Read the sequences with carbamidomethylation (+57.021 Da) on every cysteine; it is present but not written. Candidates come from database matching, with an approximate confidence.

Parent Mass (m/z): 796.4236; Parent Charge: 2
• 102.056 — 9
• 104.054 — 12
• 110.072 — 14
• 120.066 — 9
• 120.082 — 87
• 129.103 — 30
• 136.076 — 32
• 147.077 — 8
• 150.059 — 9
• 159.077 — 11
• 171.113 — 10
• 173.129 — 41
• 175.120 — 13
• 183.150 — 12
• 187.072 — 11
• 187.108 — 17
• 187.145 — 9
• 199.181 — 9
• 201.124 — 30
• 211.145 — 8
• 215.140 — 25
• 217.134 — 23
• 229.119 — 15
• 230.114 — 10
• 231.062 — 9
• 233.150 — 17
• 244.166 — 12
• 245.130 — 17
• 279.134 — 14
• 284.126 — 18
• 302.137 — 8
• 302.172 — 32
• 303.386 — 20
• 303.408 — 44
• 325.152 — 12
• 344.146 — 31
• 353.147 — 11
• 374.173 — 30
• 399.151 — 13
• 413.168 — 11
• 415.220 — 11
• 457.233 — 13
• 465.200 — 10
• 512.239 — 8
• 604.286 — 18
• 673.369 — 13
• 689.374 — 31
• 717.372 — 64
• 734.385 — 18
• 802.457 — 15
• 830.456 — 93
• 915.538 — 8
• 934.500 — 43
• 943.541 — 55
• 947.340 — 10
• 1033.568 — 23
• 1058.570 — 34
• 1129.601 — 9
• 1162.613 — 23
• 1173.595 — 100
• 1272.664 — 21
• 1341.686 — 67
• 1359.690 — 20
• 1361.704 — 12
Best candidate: ARDFNIILDDVSLT
Chance of being right: 99%
Modified residues: none
Theoretical neutral mass: 1590.8253 Da
Share of listed intensity explained: 60%
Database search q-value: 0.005
Protein match: Prohibitin (Phb2, A8DYI6)
Neutral mass: 1590.833 Da
Specificity: one end was not made by the enzyme
Peak identities: y1-H2O 102.056; y1 120.066; Imm-F 120.082; int. SL-CO 173.129; int. VS 187.108; int. SL 201.124; y2-H2O 215.140; int. LD 229.119; int. DD 231.062; y2 233.150; int. DVS-H2O 284.126; int. DVS 302.137; y3-H2O 302.172; int. LDD 344.146; int. DVSL 415.220; int. ILDD 457.233; b5 604.286; a6 689.374; b6 717.372; a7 802.457; b7 830.456; b8 943.541; b9 1058.570; b10 1173.595; b11 1272.664; b12-H2O 1341.686; b12 1359.690

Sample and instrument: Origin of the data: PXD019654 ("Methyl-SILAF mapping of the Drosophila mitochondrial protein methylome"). The sample material stems from Drosophila melanogaster. The proteins underwent trypsin digestion. The spectra were recorded with HCD fragmentation.